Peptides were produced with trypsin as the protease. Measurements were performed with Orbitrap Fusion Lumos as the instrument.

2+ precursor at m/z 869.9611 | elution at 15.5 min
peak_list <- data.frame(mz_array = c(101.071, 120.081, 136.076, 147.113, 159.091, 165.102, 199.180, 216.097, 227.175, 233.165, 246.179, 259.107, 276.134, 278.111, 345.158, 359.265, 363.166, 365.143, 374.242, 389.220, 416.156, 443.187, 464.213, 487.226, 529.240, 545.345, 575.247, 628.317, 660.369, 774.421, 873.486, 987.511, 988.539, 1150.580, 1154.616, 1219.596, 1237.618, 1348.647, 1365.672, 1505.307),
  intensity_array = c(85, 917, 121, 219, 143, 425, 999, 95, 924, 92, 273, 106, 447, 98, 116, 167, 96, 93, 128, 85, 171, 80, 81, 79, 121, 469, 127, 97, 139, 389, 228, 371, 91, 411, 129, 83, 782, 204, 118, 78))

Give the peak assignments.
101.071,imm(Q)
120.081,imm(F)
136.076,imm(Y)
147.113,y1
159.091,imm(W)
199.180,a2
216.097,int(QS)
227.175,b2
246.179,y2
276.134,int(FQ)
278.111,int(YN)
345.158,int(FQS-H2O)
359.265,y3
363.166,int(FQS)
365.143,int(SYN)
374.242,b3
389.220,int(LFQ)
416.156,int(NDW)
443.187,int(NVND)
464.213,int(SYNV)
529.240,int(NDWL)
545.345,y4
660.369,y5
774.421,y6
873.486,y7
987.511,y8
1150.580,y9
1219.596,y10-H2O
1237.618,y10
1348.647,y11-NH3
1365.672,y11

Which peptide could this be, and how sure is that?
LLFQSYNVNDWLVK
Est. probability: 99%
Lower-ranked matches: none